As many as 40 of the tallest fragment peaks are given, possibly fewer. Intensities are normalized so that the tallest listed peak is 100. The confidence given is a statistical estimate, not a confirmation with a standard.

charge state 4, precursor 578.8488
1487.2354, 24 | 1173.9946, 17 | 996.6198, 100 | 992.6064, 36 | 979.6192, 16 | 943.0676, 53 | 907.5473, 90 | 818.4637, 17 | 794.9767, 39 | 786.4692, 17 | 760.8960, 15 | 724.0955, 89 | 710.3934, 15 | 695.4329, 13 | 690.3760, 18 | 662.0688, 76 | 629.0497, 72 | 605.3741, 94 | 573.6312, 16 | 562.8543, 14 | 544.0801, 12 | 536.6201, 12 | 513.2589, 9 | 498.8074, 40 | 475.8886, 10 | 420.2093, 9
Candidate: AASVVAPKYTSIKPLGDRVLVK
Confidence: 90%
Formula: C106H182N28O29 | Monoisotopic mass: 2311.3628 Da | Share of listed intensity explained: 78% | Bond coverage: 8 of 21 | Measured neutral mass: 2311.366 Da | Order not fixed by the main ion series: S3-V4, P7-K8, Y9-I12, P14-L15, G16-K22
Interpreted peaks:
m/z 498.8074: y9^2+
m/z 562.8543: y10^2+
m/z 605.3741: y16^3+
m/z 629.0497: y17^3+
m/z 662.0688: y18^3+
m/z 724.0955: y20^3+
m/z 786.4692: y7
m/z 794.9767: y14^2+
m/z 907.5473: y16^2+
m/z 943.0676: y17^2+
m/z 992.6064: y18^2+
m/z 996.6198: y9

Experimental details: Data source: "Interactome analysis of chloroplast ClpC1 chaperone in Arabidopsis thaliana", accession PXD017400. The sample originates from Arabidopsis thaliana. In vivo substrate trapping of the chloroplast chaperone CLPC1 in Arabidopsis thaliana. Rosette leaf extracts from plants expressing STREPII-tagged CLPC1 wild type or a Walker B trap mutant were affinity purified and analysed by gel-slice LC-MS/MS to find enriched interactors. Sample details: material: rosette leaf, StrepTactin affinity eluate. Proteolysis was carried out with trypsin. Mass spectrometer: Q Exactive.